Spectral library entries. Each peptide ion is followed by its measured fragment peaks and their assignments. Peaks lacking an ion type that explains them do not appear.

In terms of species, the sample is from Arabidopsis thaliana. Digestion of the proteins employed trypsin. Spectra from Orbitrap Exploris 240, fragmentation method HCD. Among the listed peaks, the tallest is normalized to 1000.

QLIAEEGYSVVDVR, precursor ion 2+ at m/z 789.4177
(136.076 129) immonium Y
(175.120 557) y1
(214.155 831) a2
(224.140 287) b2-H2O
(242.151 592) b2
(274.189 1000) y2
(337.226 86) b3-H2O
(338.211 216) b3-NH3
(355.235 234) b3
(409.247 100) b4-NH3
(674.387 144) y6
(894.473 258) y8
(1023.508 130) y9
(1223.603 127) y11
Conf.: near certain